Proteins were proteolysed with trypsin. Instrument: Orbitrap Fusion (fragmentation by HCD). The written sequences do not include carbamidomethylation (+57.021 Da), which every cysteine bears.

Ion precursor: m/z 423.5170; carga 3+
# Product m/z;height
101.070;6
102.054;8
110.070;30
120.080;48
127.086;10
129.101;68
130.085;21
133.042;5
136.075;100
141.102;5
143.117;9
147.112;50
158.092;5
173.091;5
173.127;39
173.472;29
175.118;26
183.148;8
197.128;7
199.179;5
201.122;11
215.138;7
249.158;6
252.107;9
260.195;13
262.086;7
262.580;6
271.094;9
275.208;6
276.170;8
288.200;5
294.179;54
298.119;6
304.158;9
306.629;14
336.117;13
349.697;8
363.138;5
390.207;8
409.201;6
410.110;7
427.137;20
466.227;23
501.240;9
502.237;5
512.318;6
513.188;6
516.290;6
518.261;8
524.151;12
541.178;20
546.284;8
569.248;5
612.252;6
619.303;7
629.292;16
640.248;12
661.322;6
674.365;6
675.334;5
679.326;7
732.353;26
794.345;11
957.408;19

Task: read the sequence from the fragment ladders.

The precursor sits at m/z 423.5170 with charge 3+, so the neutral mass is 1267.529 Da.

y-ion series, C-terminus onward, starting at 19.018 (water plus a proton):
y1 147.112: +128.094 = K
y2 294.179: +147.067 = F
y3 409.201: +115.022 = D
y4 466.227: +57.026 = G
y5 629.292: +163.065 = Y
From the last y ion to the whole peptide (MH+): 639.24 = an unassigned stretch

b ions: N-terminus first, starting mass one proton (1.007):
b ion 427.137: +426.130 = an unassigned stretch
b ion 541.178: +114.041 = N
b ion 640.248: +99.070 = V

Putting the steps together: [gap 426.130]NVYGDFK. This is not a full sequence.

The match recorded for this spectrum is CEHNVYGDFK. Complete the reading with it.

426.130 = C[Carbamidomethyl]EH (calculated 426.132)
Calculated mass 1267.529 Da; observed 1267.529 Da.

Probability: 99%
Interpreted peaks: Imm-E 102.05, Imm-H 110.07, Imm-F 120.08, y1-H2O 129.10, y1-NH3 130.09, a1 133.04, Imm-Y 136.08, y1 147.11, internal-HN 252.11, a2 262.09, b4-NH3++ 262.58, b4++ 271.09, y2-H2O 276.17, y2 294.18, internal-YGD 336.12, y3 409.20, b3 427.14, y4 466.23, a4 513.19, b4-NH3 524.15, b4 541.18, a5 612.25, y5 629.29, b5 640.25